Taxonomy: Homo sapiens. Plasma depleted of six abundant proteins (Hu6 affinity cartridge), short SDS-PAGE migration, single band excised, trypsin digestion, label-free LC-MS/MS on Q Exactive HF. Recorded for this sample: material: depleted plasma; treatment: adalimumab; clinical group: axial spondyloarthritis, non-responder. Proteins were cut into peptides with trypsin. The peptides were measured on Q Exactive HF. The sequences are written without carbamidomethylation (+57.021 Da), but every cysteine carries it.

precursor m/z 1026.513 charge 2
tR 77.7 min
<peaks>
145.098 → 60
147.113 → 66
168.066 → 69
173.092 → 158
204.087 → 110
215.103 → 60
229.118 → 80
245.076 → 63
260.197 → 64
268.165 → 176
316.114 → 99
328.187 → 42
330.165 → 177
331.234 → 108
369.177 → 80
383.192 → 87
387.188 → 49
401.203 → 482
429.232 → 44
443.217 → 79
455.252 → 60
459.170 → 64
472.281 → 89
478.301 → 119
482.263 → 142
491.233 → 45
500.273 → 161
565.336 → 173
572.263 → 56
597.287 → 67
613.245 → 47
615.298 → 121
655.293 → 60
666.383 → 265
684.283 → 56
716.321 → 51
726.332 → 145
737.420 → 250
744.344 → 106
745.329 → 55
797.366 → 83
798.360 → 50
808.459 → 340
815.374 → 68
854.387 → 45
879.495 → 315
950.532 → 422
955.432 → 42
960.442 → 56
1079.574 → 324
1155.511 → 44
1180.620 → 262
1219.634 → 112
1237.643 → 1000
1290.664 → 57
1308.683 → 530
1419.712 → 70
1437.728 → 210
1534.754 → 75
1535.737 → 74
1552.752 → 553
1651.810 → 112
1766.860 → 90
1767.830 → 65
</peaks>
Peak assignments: 147.113 = y1; 260.197 = y2; 331.234 = y3; 478.301 = y4; 565.336 = y5; 666.383 = y6; 737.420 = y7; 808.459 = y8; 879.495 = y9; 950.532 = y10; 1079.574 = y11; 1180.620 = y12; 1237.643 = y13; 1308.683 = y14; 1437.728 = y15; 1552.752 = y16; 1651.810 = y17; 1766.860 = y18; 173.092 = b2; 401.203 = b4; 500.273 = b5; 615.298 = b6; 744.344 = b7; 815.374 = b8; 1219.634 = y13-H2O; 1290.664 = y14-H2O; 1419.712 = y15-H2O; 1534.754 = y16-H2O; 1535.737 = y16-NH3; 268.165 = b3-H2O; 383.192 = b4-H2O; 482.263 = b5-H2O; 597.287 = b6-H2O; 726.332 = b7-H2O; 797.366 = b8-H2O; 854.387 = b9-H2O; 955.432 = b10-H2O; 1155.511 = b12-H2O; 145.098 = a2; 215.103 = internal DV; 229.118 = internal LD; 245.076 = internal DE; 316.114 = internal DEA; 328.187 = internal LDV; 330.165 = internal TLD; 429.232 = internal TLDV; 443.217 = internal LDVD; 459.170 = internal DVDE
Peptide: ATLDVDEAGTEAAAATSFAIK (prob. 99%)
Modifications: none
Molecular formula: C88H142N22O34
Calculated monoisotopic mass: 2051.0059 Da
Explained intensity: 89%
Backbone bonds with an ion: 19 of 20
Source protein: Kallistatin (SERPINA4, P29622)
Residues: 366-386
Taxon: Homo sapiens
Order not shown by the fragments: A1-T2